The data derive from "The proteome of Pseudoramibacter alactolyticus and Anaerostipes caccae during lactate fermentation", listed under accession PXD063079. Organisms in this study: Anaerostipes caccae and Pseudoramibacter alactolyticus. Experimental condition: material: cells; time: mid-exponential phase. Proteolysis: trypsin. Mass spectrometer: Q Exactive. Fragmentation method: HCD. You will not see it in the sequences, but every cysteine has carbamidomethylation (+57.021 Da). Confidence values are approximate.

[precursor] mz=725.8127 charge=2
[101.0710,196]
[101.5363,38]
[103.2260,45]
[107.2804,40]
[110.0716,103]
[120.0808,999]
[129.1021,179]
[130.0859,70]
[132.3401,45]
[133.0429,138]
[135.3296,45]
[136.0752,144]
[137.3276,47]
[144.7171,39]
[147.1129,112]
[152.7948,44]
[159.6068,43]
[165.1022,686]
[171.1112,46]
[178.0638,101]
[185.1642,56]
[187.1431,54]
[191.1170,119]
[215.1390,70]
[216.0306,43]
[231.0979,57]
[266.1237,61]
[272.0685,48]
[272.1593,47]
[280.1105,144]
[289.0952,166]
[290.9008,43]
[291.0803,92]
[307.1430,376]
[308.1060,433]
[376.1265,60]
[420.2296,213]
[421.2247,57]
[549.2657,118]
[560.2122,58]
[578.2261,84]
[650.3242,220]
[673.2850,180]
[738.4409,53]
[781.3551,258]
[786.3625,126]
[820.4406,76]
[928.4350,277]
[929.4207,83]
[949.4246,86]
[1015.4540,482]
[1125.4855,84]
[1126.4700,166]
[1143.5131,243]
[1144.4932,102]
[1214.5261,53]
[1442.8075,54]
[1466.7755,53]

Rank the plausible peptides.
FCQSFMTELCK (confidence 0.99)

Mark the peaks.
y1 at 147.1129; y2 at 307.1430; y3 at 420.2296; y4 at 549.2657; y5 at 650.3242; y6 at 781.3551; y7 at 928.4350; y8 at 1015.4540; y9 at 1143.5131; b2 at 308.1060; b9 at 1144.4932; y1-H2O at 129.1021; y1-NH3 at 130.0859; y9-H2O at 1125.4855; b9-H2O at 1126.4700; a2 at 280.1105; internal-TE at 231.0979; internal-CQ at 289.0952; internal-CQS at 376.1265; immonium Q at 101.0710; immonium F at 120.0808; immonium C(cam) at 133.0429

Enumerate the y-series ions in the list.
y1, y2, y3, y4, y5, y6, y7, y8 and y9.

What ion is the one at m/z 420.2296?
Peak m/z 420.2296 -> y3: the last 3 residues (LCK), charge 1+.

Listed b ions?
b2 and b9.

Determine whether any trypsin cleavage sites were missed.
Zero missed sites.